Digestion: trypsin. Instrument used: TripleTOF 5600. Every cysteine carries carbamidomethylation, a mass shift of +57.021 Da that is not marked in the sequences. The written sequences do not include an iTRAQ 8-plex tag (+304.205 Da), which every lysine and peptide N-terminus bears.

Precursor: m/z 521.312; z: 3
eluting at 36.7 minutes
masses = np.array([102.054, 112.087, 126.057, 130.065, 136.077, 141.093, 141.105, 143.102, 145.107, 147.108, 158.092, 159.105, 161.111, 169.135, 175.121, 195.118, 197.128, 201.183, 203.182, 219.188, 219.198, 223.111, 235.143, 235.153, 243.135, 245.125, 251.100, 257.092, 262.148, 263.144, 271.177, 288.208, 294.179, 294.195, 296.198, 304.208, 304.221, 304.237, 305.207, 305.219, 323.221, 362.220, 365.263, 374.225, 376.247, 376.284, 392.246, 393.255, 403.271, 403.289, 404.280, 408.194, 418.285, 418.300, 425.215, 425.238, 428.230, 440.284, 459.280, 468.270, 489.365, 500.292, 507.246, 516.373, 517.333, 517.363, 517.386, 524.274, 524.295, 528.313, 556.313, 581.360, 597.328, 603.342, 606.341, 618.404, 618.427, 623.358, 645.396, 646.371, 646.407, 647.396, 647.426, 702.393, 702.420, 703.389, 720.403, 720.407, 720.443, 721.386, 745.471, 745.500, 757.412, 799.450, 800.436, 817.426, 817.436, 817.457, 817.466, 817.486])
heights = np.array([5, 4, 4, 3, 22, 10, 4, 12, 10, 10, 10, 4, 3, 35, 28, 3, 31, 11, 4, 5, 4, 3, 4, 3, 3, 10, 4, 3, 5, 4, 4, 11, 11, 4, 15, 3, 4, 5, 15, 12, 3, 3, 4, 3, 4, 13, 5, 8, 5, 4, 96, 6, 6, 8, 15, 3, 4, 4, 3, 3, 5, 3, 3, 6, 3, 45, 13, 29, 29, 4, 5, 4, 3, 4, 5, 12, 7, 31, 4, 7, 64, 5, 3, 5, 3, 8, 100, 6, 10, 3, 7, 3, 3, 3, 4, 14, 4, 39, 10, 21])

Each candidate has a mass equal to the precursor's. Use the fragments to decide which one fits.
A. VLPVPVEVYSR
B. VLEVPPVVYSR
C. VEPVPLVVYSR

(B)
A count of matched b and y ions gives 6 for A, 11 for B and 6 for C.

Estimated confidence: high, 99%
Interpreted peaks: imm(E) = 102.054; imm(R-NH3) = 112.087; imm(Y) = 136.077; y1-NH3 = 158.092; internal VP-CO = 169.135; y1 = 175.121; internal VP = 197.128; internal LE = 243.135; y2-NH3 = 245.125; internal YS = 251.100; y2 = 262.148; internal VPP = 294.179; internal PVV = 296.198; a1 = 376.284; b1 = 404.280; y3-NH3 = 408.194; y3 = 425.215; a2 = 489.365; b2 = 517.363; y4 = 524.274; internal PPVVY = 556.313; a3 = 618.404; y5 = 623.358; b3 = 646.407; y6-H2O = 702.393; y6 = 720.403; b4 = 745.471; y7-H2O = 799.450; y7-NH3 = 800.436; y7 = 817.457